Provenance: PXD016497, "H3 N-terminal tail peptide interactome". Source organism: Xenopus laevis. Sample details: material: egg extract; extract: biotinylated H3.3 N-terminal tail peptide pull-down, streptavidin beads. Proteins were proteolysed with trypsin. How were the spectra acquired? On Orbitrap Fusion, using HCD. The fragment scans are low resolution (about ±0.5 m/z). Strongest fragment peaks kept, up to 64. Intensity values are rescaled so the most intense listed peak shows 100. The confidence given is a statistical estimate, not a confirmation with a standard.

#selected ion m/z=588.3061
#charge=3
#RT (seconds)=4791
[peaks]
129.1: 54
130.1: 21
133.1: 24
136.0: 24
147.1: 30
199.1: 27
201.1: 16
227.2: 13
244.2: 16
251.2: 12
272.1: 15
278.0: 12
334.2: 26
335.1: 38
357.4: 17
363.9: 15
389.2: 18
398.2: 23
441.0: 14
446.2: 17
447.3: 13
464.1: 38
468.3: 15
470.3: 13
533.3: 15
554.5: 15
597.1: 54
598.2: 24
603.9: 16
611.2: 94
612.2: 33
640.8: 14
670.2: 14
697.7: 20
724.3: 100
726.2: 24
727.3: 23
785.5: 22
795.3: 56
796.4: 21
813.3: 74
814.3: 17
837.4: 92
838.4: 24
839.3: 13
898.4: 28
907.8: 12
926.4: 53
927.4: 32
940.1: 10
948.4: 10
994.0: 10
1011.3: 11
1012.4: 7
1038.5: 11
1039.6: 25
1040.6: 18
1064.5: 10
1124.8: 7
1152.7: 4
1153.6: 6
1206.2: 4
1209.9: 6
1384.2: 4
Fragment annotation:
m/z 147.1: y1
m/z 278.0: y2
m/z 335.1: y3
m/z 464.1: y4
m/z 611.2: y5
m/z 724.3: y6
m/z 837.4: y7
m/z 697.7: y12 2+
m/z 272.1: b2
m/z 468.3: b4
m/z 597.1: b5
m/z 726.2: b6
m/z 363.9: b6 2+
m/z 813.3: b7
m/z 926.4: b8
m/z 1039.6: b9
m/z 1152.7: b10
m/z 129.1: y1-H2O
m/z 446.2: y4-H2O
m/z 795.3: b7-H2O
m/z 398.2: b7-H2O 2+
m/z 598.2: b5 M+1
m/z 612.2: y5 M+1
m/z 796.4: b7-H2O M+1
m/z 814.3: b7 M+1
m/z 838.4: y7 M+1
m/z 927.4: b8 M+1
m/z 1040.6: b9 M+1
Candidate: DRPVEESLLLFEGMK (99%)
Modified residues: none
Molecular formula: C78H127N19O25S
Error: -0.4 ppm
Explained intensity: 66%
Cleavages seen: 13 of 14